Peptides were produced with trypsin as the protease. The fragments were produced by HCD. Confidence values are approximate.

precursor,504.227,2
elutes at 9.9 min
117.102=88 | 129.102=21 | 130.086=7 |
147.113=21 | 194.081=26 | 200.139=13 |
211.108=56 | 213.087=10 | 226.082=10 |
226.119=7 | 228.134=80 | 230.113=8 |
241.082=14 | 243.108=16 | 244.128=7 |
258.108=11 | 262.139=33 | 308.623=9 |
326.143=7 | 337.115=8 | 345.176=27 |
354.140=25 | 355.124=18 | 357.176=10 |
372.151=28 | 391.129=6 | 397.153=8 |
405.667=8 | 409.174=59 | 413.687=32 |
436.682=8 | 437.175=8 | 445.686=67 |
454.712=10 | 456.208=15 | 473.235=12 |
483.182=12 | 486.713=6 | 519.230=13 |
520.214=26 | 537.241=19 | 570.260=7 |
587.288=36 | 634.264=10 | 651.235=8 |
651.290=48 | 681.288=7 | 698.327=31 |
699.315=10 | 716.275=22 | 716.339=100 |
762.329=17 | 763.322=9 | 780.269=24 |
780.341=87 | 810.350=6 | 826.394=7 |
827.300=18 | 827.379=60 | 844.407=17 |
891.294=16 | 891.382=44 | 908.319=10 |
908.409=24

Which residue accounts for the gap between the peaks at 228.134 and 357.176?
That is a gap of 129.042, so it matches glutamate (E) (residue mass 129.043).

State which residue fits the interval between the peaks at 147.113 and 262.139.
The separation is 115.026, consistent with aspartate (D) at residue mass 115.027.

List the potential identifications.
VQENQM(ox)DK 0.99

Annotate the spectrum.
129.102 y1-H2O; 130.086 y1-NH3; 147.113 y1; 200.139 a2; 211.108 b2-NH3; 228.134 b2; 244.128 y2-H2O; 262.139 y2; 326.143 y5 2+; 345.176 y3-CH4SO; 354.140 int QEN-H2O; 357.176 b3; 372.151 int QEN; 391.129 int QM(ox)D; 409.174 y3; 445.686 y7-H2O 2+; 473.235 y4-CH4SO

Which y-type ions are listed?
y1, y2, y3 and y5.

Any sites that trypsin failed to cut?
No, none.

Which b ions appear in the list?
b2 and b3.

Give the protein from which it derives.
Secretogranin-1 (CHGB, P05060), residues 448 to 455.